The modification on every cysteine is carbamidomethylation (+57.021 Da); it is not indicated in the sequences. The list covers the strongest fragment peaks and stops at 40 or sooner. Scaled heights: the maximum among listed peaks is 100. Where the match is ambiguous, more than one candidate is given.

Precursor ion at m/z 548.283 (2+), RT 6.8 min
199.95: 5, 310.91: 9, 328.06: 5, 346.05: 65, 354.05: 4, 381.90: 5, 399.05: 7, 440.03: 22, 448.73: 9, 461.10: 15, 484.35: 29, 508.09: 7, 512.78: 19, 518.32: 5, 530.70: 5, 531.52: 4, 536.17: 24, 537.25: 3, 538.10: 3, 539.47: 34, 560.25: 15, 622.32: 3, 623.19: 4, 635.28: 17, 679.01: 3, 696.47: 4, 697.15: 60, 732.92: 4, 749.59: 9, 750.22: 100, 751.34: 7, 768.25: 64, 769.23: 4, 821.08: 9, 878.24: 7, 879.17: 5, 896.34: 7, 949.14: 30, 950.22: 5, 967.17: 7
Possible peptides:
#1 AGAQAHVDAGAK, 99%
Mods: none
Elemental formula: C45H74N16O16
Explained intensity: 79%
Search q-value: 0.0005
Protein match: Glyceraldehyde-3-phosphate dehydrogenase (C8U37_105161, A0A2T5IN64)
Residues: 104-115
Organism: Trichococcus patagoniensis
Stretches of unproven order: A9-G10, A11-K12
Marked peaks: 750.22 (b(8)); 346.05 (y(4)); 768.25 (y(8)); 697.15 (y(7)); 539.47 (precursor-H2O 2+); 484.35 (y(10) 2+); 536.17 (b(6)); 512.78 (y(11) 2+); 635.28 (b(7)); 461.10 (y(5)); 560.25 (y(6)); 310.91 (b(4)-NH3); 448.73 (y(9) 2+); 896.34 (y(9)); 751.34 (b(8) M+1); 878.24 (b(10)); 399.05 (b(5)); 508.09 (a(6)); 381.90 (b(5)-NH3); 769.23 (y(8) M+1); 537.25 (b(6) M+1)

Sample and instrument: The sample originates from Trichococcus patagoniensis. The sample: strain: DSM 18806T; material: cells; treatment: growth at 0 °C; extract: French press lysate, in-gel tryptic digest; fraction: gel slice c. Cleavage enzyme: trypsin. The measurements used LTQ Orbitrap as the mass spectrometer and CID for fragmentation. Fragment masses are of low resolution, good to about 0.5 m/z.